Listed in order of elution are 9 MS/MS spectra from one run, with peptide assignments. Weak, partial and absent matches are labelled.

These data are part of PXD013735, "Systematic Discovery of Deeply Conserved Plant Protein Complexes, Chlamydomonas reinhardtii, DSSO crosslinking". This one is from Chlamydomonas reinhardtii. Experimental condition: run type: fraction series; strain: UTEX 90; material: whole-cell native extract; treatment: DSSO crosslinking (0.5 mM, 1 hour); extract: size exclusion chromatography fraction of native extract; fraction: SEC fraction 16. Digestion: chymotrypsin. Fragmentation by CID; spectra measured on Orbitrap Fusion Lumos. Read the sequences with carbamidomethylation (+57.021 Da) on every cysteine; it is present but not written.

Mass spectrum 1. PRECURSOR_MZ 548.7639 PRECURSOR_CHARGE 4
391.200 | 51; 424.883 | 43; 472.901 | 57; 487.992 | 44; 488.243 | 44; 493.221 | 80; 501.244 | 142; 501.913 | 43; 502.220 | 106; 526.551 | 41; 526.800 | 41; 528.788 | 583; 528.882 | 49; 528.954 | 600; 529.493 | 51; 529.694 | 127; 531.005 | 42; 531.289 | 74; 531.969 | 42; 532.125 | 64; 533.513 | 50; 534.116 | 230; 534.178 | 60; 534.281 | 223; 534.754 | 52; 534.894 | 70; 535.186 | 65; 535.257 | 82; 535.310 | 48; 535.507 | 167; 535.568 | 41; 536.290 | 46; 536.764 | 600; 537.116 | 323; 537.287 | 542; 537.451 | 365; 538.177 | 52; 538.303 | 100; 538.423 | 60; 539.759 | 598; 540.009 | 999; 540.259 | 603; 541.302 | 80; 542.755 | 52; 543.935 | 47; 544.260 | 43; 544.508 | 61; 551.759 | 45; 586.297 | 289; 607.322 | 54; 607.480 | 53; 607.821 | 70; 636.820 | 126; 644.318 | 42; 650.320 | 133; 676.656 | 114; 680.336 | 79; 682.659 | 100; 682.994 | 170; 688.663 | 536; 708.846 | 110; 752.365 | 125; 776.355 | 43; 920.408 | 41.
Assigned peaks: y5 (644.318) | y9++ (536.764) | y10++ (586.297) | y10+++ (391.200) | y11++ (636.820) | y11+++ (424.883) | y12++ (680.336) | y13++ (708.846) | y13+++ (472.901) | y14++ (752.365) | y14+++ (501.913) | y18+++ (650.320) | y18++++ (487.992) | y19+++ (688.663) | b5 (501.244) | b8 (776.355) | b10 (920.408) | b11-H2O++ (502.220) | b12-H2O++ (551.759) | parent-H2O++++ (544.260) | parent-NH3++++ (544.508) | y18++++ isotope (488.243)
Candidate sequences: {"GADTRSTSGSTVADKNCSKIH": "99%"}
Theoretical neutral mass: 2191.0288 Da; Precursor error: -1.0 ppm; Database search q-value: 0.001; Observed mass: 2191.026 Da

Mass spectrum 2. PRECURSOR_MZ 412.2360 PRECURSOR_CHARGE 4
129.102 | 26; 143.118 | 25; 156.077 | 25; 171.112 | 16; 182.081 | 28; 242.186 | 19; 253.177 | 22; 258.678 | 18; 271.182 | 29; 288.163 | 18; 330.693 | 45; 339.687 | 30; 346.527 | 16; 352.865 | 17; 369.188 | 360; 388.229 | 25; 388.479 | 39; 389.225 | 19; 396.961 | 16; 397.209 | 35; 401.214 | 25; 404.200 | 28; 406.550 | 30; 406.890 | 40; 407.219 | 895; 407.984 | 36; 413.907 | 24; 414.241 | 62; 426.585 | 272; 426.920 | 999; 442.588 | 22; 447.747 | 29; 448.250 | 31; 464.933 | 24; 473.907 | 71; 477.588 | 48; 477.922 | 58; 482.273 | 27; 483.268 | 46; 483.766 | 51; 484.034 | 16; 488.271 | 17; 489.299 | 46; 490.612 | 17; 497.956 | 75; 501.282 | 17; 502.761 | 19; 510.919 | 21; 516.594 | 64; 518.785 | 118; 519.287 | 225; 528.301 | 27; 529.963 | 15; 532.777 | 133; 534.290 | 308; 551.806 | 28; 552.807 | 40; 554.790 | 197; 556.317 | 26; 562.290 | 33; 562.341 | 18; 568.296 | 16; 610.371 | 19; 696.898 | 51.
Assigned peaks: y1 (156.077) | y9++ (447.747) | y10++ (483.268) | y11++ (518.785) | y13+++ (426.585) | y14+++ (464.933) | b3 (369.188) | b4 (482.273) | b5 (610.371) | y7-NH3++ (339.687) | parent-NH3++++ (407.984) | y9++ isotope (448.250) | y10++ isotope (483.766)
Candidate sequences: {"RPDLKAAAQARAAAVH": "90%"}
Theoretical neutral mass: 1644.9172 Da; Precursor error: -1.4 ppm; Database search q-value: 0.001; Observed mass: 1644.915 Da

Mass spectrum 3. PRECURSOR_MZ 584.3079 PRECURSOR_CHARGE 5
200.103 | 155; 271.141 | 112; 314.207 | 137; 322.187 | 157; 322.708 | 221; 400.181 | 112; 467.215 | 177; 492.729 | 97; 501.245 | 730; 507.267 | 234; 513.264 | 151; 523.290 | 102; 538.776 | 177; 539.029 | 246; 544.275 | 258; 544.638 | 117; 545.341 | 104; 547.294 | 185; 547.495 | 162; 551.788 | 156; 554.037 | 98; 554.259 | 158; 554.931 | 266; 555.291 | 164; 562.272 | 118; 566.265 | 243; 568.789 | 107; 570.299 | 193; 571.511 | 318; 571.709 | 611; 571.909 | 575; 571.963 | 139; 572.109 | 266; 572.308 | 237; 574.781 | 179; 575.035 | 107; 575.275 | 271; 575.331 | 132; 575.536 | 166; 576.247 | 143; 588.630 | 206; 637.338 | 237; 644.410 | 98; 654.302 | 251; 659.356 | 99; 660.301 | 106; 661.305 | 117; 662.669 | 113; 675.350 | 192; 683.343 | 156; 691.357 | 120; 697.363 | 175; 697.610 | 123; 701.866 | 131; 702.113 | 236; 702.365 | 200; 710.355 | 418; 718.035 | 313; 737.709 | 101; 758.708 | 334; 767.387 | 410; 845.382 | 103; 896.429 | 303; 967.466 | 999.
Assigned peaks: y4 (545.341) | y5 (644.410) | y5++ (322.708) | y16+++ (662.669) | b17+++ (683.343) | b19+++ (758.708) | parent-CH4SO^5 (571.511) | parent-CH4SO^5 isotope (571.709) | parent-CH4SO^5 2nd isotope (571.909) | parent-CH4SO^5 3rd isotope (572.109)
Candidate sequences: {"ADFSRKVKHIQGDRM(+15.99)DFPEVERKL": "55%", "other": "45%"}
Observed mass: 2916.503 Da

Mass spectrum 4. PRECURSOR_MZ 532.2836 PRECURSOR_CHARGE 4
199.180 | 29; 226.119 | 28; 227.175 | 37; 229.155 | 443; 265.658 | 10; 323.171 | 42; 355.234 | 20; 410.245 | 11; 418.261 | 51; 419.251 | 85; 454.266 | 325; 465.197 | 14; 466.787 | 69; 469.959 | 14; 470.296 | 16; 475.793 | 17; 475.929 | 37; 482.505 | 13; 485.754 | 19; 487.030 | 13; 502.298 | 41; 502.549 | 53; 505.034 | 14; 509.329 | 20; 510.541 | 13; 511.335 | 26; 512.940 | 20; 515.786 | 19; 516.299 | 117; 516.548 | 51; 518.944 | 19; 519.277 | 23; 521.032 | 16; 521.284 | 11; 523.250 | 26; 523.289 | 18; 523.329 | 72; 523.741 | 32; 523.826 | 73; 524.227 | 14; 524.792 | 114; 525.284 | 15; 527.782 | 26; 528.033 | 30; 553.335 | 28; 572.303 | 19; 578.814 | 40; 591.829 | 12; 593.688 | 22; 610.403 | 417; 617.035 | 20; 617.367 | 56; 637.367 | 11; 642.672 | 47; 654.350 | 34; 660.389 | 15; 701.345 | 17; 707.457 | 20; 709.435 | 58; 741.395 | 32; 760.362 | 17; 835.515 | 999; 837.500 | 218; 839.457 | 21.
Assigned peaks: y4++ (265.658) | y5++ (323.171) | y6 (760.362) | y8++ (485.754) | y10++ (591.829) | y12+++ (475.929) | y13+++ (518.944) | y16+++ (642.672) | b5 (572.303) | b6 (701.345) | b10++ (578.814) | b13++ (741.395) | b17+++ (654.350) | parent-H2O++++ (527.782) | y13+++ isotope (519.277) | parent-H2O++++ isotope (528.033)
Candidate sequences: {"SIKQDEDKIVPIDDHKVF": "90%"}
Theoretical neutral mass: 2125.1055 Da; Precursor error: -0.1 ppm; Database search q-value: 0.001; Observed mass: 2125.105 Da

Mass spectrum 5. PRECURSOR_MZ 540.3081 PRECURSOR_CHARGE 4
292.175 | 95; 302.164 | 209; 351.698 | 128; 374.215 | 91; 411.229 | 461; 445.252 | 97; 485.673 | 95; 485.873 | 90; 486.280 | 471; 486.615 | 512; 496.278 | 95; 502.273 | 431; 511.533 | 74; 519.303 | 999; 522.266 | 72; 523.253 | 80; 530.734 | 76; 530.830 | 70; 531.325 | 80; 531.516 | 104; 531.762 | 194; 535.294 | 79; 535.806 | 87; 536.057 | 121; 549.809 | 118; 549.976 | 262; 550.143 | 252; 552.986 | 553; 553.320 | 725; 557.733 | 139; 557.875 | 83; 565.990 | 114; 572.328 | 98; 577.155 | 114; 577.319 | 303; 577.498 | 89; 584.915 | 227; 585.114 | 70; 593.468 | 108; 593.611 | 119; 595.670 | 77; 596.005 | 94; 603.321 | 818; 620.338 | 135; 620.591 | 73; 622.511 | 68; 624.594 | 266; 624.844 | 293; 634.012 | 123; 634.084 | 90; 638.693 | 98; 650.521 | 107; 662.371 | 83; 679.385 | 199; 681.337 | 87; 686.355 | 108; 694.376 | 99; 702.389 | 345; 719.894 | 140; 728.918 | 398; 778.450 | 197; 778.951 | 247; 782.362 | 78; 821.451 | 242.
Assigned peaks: y3 (374.215) | y4 (445.252) | y5 (502.273) | y6 (603.321) | y6++ (302.164) | y7 (702.389) | y7++ (351.698) | b14++ (679.385) | b15++ (728.918) | b15+++ (486.280) | b16++ (778.450) | b16+++ (519.303) | b17+++ (552.986) | b19+++ (595.670) | parent-H2O++++ (535.806) | b15+++ isotope (486.615) | parent-H2O++++ isotope (536.057) | b17+++ isotope (553.320) | b19+++ isotope (596.005) | b16++ isotope (778.951)
Candidate sequences: {"IKAAHPGLDVIAGNVVTGAQAR": "90%"}
Theoretical neutral mass: 2157.2018 Da; Precursor error: +0.7 ppm; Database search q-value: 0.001; Observed mass: 2157.203 Da

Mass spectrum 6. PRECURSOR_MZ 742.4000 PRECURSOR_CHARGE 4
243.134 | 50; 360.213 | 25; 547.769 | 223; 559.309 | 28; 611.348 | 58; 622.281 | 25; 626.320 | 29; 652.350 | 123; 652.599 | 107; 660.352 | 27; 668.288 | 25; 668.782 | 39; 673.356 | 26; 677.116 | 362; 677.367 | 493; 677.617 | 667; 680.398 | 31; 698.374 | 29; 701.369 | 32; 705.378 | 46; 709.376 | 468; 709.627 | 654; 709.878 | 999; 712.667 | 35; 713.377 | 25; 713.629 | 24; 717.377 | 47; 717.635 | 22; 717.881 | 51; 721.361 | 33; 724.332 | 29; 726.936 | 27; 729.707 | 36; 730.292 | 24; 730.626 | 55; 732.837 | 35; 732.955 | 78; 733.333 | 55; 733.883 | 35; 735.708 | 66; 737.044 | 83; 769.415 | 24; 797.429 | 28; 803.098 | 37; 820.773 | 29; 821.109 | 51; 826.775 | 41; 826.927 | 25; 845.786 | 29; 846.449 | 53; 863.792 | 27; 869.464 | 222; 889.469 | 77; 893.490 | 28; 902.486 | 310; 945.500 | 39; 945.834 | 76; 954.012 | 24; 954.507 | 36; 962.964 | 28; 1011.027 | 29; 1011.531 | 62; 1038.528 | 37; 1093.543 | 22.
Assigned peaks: y3 (360.213) | y6 (559.309) | y7 (660.352) | y10 (889.469) | b23+++ (769.415) | b24+++ (803.098) | b25+++ (826.775) | b26+++ (845.786) | b27+++ (869.464) | b28+++ (902.486) | b29+++ (945.500) | y2-H2O (243.134) | y8-H2O (713.377) | b29+++ isotope (945.834)
Candidate sequences: {"VSVARTATVHAVEIKM(+15.99)AQPASAATAGAVEL with an M+1 precursor": "80%", "other": "20%"}
Observed mass: 2965.571 Da (M+1 peak)

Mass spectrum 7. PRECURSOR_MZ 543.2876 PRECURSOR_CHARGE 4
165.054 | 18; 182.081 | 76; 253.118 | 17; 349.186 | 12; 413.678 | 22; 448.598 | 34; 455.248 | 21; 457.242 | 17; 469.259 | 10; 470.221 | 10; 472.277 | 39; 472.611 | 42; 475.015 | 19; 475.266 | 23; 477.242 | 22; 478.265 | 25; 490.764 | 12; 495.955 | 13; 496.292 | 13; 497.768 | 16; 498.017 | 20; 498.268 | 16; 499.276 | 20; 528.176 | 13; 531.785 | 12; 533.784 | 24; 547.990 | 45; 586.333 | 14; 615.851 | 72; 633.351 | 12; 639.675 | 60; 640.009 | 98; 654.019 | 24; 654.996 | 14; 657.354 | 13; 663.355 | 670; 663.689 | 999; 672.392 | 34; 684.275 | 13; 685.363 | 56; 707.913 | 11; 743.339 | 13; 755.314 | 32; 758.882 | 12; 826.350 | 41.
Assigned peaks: y1 (182.081) | y2 (253.118) | y4 (528.176) | y5 (684.275) | y6 (755.314) | y7 (826.350) | y7++ (413.678) | y8++ (470.221) | b12++ (615.851) | b13++ (672.392) | b13+++ (448.598) | b14++ (707.913) | b14+++ (472.277) | b15+++ (495.955) | b16+++ (547.990) | b17+++ (586.333) | b18+++ (639.675) | b19+++ (663.355) | b14+++ isotope (472.611) | b15+++ isotope (496.292) | b18+++ isotope (640.009) | b19+++ isotope (663.689)
Candidate sequences: {"RSVVSIPHGPSIIAARDCAY with an M+1 precursor": "90%"}
Theoretical neutral mass: 2168.1161 Da; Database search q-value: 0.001; Observed mass: 2169.121 Da (M+1 peak)

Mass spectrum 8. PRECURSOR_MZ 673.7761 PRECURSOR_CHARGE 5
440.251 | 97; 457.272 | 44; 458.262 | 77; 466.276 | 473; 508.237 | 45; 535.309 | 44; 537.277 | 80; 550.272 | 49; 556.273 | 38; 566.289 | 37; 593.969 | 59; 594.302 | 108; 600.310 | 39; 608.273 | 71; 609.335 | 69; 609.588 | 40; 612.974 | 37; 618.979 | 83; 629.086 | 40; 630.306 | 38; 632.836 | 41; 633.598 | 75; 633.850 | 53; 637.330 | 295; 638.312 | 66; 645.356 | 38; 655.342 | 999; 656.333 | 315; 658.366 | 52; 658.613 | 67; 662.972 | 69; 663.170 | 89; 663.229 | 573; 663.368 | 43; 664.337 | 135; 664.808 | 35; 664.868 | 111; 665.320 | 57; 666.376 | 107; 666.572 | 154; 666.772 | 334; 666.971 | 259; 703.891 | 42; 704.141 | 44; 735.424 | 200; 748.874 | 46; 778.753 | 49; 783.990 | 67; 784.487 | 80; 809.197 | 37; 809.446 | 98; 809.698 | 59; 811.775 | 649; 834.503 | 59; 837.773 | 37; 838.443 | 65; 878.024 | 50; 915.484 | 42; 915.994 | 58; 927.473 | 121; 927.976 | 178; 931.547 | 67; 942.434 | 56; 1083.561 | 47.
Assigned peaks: y5 (535.309) | y7 (735.424) | y8 (834.503) | y9 (931.547) | y9++ (466.276) | y15++ (783.990) | y17++ (878.024) | b12++ (748.874) | b13+++ (537.277) | b14+++ (566.289) | b16+++ (618.979) | b20+++ (778.753) | b21+++ (811.775) | y9-H2O++ (457.272) | b5-H2O (638.312) | y15++ isotope (784.487)
Candidate sequences: {"RNRDNDQHFLTVISTGIRPIVPVTVKSSTL with an M+1 precursor": "90%"}
Theoretical neutral mass: 3362.8423 Da; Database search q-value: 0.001; Observed mass: 3363.844 Da (M+1 peak)

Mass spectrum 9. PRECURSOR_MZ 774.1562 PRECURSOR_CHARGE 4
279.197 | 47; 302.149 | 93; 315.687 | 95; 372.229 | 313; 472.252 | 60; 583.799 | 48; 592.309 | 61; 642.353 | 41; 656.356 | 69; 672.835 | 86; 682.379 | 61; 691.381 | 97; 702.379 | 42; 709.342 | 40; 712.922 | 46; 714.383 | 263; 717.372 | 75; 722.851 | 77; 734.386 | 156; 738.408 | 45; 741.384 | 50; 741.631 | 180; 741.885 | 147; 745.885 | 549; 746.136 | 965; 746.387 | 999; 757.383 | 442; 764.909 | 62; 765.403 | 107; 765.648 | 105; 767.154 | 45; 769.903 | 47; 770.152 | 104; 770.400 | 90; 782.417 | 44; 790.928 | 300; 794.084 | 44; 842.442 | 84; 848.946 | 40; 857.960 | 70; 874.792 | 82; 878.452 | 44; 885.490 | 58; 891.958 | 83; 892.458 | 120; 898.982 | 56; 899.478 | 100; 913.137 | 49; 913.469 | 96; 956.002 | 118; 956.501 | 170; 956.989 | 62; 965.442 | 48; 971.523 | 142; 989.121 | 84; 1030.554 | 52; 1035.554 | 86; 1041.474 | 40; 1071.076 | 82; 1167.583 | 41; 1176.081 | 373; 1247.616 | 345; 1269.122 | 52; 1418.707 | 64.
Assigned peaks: y4++ (279.197) | y6++ (372.229) | y10++ (592.309) | y13++ (734.386) | y14++ (790.928) | y16++ (891.958) | y21+++ (794.084) | y23+++ (874.792) | y24+++ (913.137) | b4 (472.252) | b6 (714.383) | b11++ (656.356) | b13++ (757.383) | b15++ (842.442) | b16++ (898.982) | b17++ (956.002) | b21++ (1176.081) | b23++ (1269.122) | y10-NH3++ (583.799) | y14-NH3++ (782.417) | b21-NH3++ (1167.583) | parent-NH3++++ (769.903) | parent-NH3++++ isotope (770.152) | parent-NH3++++ 2nd isotope (770.400) | y16++ isotope (892.458) | b16++ isotope (899.478) | y24+++ isotope (913.469) | b17++ isotope (956.501)
Candidate sequences: {"SLRDIERAIQESDIGINPNNDGERIRL": "90%"}
Theoretical neutral mass: 3092.5963 Da; Precursor error: -0.2 ppm; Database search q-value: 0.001; Observed mass: 3092.596 Da